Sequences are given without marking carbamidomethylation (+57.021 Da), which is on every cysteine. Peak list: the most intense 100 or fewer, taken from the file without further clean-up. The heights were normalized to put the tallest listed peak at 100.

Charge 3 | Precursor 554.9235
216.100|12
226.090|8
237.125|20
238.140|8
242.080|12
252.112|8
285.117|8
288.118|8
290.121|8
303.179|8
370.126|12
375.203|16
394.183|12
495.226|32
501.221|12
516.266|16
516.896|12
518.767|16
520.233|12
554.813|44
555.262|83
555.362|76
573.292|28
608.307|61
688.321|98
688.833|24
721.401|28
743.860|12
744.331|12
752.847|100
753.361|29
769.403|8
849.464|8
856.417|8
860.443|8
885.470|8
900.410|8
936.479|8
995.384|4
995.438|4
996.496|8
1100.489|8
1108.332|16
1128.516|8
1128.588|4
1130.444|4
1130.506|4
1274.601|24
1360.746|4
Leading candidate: SAETEDQERLEAER (90%)
Modified residues: none | Formula: C65H107N21O30 | Precursor mass error: -0.4 ppm | Bond coverage: 5 of 13 | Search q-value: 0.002 | Observed mass: 1661.749 Da
Fragment annotation: [(288.12, "b3"), (375.20, "y3"), (573.29, "y9++"), (688.32, "y11++"), (744.33, "y12-NH3++"), (752.85, "y12++"), (1128.52, "y9-NH3"), (1274.60, "y10")]

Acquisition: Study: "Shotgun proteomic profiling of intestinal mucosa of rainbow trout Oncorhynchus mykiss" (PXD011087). The material is from Oncorhynchus mykiss. Peptides were generated by digestion with trypsin. Mass spectrometer: TripleTOF 5600.